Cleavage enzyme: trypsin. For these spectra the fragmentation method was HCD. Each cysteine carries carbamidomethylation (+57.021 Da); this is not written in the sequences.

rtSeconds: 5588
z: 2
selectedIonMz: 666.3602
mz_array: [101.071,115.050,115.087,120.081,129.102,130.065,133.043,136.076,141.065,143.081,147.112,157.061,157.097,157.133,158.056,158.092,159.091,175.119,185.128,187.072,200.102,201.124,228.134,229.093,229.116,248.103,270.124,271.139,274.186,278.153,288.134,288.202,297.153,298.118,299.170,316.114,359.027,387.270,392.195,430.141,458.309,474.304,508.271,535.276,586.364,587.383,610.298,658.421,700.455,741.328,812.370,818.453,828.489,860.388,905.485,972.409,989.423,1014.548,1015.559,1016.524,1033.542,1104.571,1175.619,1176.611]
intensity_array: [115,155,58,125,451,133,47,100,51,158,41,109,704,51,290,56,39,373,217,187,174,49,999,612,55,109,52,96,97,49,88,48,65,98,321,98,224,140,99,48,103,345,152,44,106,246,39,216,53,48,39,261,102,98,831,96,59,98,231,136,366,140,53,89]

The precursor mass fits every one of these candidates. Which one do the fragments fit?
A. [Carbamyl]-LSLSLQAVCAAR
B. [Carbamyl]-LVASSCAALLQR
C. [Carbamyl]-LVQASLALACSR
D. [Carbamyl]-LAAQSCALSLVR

D, i.e. [Carbamyl]-LAAQSCALSLVR.

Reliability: 99%
Fragment ions:
imm Q: 101.071
int(AA-CO): 115.087
a1: 129.102
imm C(cam): 133.043
int(AA): 143.081
b1: 157.097
int(AL-CO): 157.133
y1-NH3: 158.092
y1: 175.119
int(AL): 185.128
int(AQ): 200.102
int(LS): 201.124
b2: 228.134
int(AAQ): 271.139
y2: 274.186
b3: 299.170
y3: 387.270
y4: 474.304
y9-H2O(2+): 508.271
y5: 587.383
y6: 658.421
y7: 818.453
y8: 905.485
y9-NH3: 1016.524
y9: 1033.542
y10: 1104.571
y11: 1175.619